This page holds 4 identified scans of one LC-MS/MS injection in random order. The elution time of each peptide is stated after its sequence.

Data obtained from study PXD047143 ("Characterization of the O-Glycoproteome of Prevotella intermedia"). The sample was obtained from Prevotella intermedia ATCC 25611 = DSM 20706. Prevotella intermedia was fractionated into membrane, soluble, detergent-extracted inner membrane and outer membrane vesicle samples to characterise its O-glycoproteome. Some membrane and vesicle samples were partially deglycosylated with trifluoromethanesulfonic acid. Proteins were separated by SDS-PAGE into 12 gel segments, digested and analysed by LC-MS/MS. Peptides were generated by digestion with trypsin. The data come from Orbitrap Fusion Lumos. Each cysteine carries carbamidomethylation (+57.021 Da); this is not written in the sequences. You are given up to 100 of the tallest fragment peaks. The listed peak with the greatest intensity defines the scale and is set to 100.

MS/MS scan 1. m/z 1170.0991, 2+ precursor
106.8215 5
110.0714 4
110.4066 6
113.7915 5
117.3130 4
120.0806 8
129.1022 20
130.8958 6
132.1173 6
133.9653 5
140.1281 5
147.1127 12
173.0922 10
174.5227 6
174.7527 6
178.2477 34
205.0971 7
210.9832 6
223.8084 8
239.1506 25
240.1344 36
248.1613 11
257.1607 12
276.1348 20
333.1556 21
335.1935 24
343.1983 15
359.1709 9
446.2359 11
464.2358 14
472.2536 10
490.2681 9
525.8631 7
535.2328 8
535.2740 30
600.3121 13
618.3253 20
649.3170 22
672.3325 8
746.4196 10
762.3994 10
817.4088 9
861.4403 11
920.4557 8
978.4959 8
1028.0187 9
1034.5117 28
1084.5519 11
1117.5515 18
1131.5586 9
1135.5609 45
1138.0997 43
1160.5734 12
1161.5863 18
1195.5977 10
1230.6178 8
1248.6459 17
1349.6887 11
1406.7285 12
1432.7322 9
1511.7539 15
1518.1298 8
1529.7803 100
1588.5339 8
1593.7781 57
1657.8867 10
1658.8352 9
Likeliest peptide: TAIGFQKPM(ox)TITGGGTLNAESTK (confidence 0.95)
Annotated peaks: imm F = 120.0806, y(1)-H2O = 129.1022, y(1) = 147.1127, b(2) = 173.0922, GF internal = 205.0971, y(2) = 248.1613, QK internal = 257.1607, FQ internal = 276.1348, GFQ internal = 333.1556, y(3) = 335.1935, b(4) = 343.1983, y(4) = 464.2358, b(5)-H2O = 472.2536, b(5) = 490.2681, y(5) = 535.2740, b(6)-H2O = 600.3121, b(6) = 618.3253, y(6) = 649.3170, b(7) = 746.4196, y(7) = 762.3994, y(17) 2+ = 861.4403, y(11) = 1034.5117, y(12)-H2O = 1117.5515, y(12) = 1135.5609, p-CH4SO 2+ = 1138.0997, p-NH3 2+ = 1161.5863, y(13) = 1248.6459, y(14) = 1349.6887, y(15)-CH4SO = 1432.7322, y(16)-CH4SO = 1529.7803, y(16) = 1593.7781, y(17)-CH4SO = 1657.8867
Eluted at 31.5 min

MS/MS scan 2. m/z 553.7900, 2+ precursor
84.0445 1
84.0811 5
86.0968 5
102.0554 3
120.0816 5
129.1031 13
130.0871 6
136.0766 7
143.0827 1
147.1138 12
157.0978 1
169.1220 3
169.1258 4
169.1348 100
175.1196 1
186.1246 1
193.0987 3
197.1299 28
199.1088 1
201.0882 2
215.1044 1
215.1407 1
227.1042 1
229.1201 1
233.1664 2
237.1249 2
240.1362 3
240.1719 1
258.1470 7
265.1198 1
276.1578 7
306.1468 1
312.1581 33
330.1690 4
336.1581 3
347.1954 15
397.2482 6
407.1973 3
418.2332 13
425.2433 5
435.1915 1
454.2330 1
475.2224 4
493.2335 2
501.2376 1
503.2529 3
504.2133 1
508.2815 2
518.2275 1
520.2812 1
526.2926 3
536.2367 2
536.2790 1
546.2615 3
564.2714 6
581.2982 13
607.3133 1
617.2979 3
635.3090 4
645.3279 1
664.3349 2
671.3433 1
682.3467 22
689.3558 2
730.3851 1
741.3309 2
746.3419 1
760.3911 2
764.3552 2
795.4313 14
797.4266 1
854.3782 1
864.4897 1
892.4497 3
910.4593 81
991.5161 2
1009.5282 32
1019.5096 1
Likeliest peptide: PVDLTYAAEK (confidence 0.99)
Annotated peaks: imm E-H2O = 84.0445, imm K-NH3 = 84.0811, imm L/I = 86.0968, imm E = 102.0554, y(1)-H2O = 129.1031, y(1)-NH3 = 130.0871, imm Y = 136.0766, AA internal = 143.0827, y(1) = 147.1138, a(2) = 169.1348, b(2) = 197.1299, AE internal = 201.0882, VD internal = 215.1044, LT internal = 215.1407, DL internal = 229.1201, TY-CO internal = 237.1249, y(2)-H2O = 258.1470, TY internal = 265.1198, y(2) = 276.1578, YAA internal = 306.1468, b(3) = 312.1581, y(3)-NH3 = 330.1690, TYA internal = 336.1581, y(3) = 347.1954, a(4) = 397.2482, TYAA internal = 407.1973, y(4) = 418.2332, b(4) = 425.2433, YAAE internal = 435.1915, DLTY internal = 493.2335, b(5)-H2O = 508.2815, b(5) = 526.2926, y(5)-NH3 = 564.2714, y(5) = 581.2982, y(6)-H2O = 664.3349, b(6)-H2O = 671.3433, y(6) = 682.3467, b(6) = 689.3558, b(7) = 760.3911, y(7) = 795.4313, y(8)-H2O = 892.4497, y(8) = 910.4593, y(9)-H2O = 991.5161, y(9) = 1009.5282
Eluted at 28.9 min

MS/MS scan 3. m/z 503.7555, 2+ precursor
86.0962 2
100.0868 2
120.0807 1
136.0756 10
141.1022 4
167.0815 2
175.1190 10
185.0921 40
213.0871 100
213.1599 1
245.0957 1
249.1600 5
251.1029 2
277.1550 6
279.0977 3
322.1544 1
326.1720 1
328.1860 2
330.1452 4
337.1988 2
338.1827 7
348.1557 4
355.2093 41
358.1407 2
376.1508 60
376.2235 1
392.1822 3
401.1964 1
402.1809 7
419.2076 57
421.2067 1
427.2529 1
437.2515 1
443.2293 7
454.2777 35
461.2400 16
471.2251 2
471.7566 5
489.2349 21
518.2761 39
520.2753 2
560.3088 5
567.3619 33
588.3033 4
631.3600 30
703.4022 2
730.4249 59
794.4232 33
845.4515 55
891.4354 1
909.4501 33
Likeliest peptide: PDYLVPM(ox)R (confidence 0.99)
Annotated peaks: imm L/I = 86.0962, imm Y = 136.0756, y(1) = 175.1190, a(2) = 185.0921, b(2) = 213.0871, LV internal = 213.1599, PM(ox) internal = 245.0957, YL-CO internal = 249.1600, DY-CO internal = 251.1029, YL internal = 277.1550, DY internal = 279.0977, y(2) = 322.1544, a(3) = 348.1557, y(3)-CH4SO = 355.2093, b(3)-H2O = 358.1407, b(3) = 376.1508, YLV internal = 376.2235, DYL internal = 392.1822, y(3)-H2O = 401.1964, y(3)-NH3 = 402.1809, y(3) = 419.2076, y(4)-CH4SO = 454.2777, a(4) = 461.2400, b(4)-H2O = 471.2251, p-CH4SO 2+ = 471.7566, b(4) = 489.2349, y(4) = 518.2761, a(5) = 560.3088, y(5)-CH4SO = 567.3619, b(5) = 588.3033, y(5) = 631.3600, y(6)-CH4SO = 730.4249, y(6) = 794.4232, y(7)-CH4SO = 845.4515, y(7)-H2O = 891.4354, y(7) = 909.4501
Eluted at 40.3 min

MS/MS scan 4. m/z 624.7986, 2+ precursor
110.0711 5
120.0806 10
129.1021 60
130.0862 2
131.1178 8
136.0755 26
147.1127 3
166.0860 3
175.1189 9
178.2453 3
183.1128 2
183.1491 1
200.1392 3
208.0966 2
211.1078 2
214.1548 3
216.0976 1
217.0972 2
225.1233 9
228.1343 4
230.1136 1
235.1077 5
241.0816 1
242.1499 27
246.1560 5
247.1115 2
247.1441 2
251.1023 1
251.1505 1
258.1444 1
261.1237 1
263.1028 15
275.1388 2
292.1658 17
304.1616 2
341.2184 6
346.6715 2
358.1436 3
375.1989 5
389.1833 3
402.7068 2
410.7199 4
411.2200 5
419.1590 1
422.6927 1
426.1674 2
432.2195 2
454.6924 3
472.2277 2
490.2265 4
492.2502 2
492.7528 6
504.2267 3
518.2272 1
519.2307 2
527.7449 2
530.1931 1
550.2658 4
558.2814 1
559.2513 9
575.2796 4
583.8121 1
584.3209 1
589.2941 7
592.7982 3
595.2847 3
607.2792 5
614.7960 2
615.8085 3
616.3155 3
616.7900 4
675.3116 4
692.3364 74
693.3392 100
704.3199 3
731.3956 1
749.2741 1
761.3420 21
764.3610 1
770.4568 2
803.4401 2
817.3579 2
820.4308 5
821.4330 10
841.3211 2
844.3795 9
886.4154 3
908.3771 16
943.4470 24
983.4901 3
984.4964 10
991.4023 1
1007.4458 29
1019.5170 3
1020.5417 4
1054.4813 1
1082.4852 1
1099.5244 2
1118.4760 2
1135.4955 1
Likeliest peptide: IQVM(ox)GDVDEAR (confidence 0.99)
Annotated peaks: y(1) = 175.1189, a(2) = 214.1548, b(2)-NH3 = 225.1233, b(2) = 242.1499, y(2) = 246.1560, b(3) = 341.2184, y(3) = 375.1989, VM(ox)GD internal = 419.1590, y(8)-CH4SO 2+ = 422.6927, y(8) 2+ = 454.6924, y(9)-CH4SO 2+ = 472.2277, y(4) = 490.2265, y(9) 2+ = 504.2267, y(10)-H2O 2+ = 559.2513, y(5) = 589.2941, p-CH4SO 2+ = 592.7982, y(6) = 704.3199, y(7) = 761.3420, y(8)-CH4SO = 844.3795, y(8) = 908.3771, y(9)-CH4SO = 943.4470, y(9) = 1007.4458, y(10)-NH3 = 1118.4760, y(10) = 1135.4955
Eluted at 24.9 min